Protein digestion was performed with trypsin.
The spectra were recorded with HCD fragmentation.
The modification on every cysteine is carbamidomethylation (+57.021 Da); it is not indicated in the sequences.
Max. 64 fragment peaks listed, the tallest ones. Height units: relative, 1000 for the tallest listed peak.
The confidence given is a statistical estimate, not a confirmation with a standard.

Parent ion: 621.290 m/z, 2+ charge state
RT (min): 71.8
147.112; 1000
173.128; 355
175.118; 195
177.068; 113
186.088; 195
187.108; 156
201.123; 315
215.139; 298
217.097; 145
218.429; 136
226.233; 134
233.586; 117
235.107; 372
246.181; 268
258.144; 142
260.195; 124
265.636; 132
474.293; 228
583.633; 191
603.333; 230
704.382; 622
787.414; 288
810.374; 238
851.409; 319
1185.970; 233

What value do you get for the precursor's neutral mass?
Computed: 1240.565 Da. Method: (m/z − 1.00728) × 2.

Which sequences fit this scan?
FDQM(+15.99)TEDLVK
Reliability: 99%

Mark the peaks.
147.112 y1; 246.181 y2; 474.293 y4; 603.333 y5; 704.382 y6; 851.409 y7; 787.414 y7-64; 235.107 a2

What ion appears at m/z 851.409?
m/z 851.409 is y7: the last 7 residues (MTEDLVK), charge 1+.

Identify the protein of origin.
Chaperone protein DnaK (dnaK, Q6MNF8, Bdellovibrio bacteriovorus), residues 297 to 306.

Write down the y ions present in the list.
y1, y2, y4, y5, y6 and y7.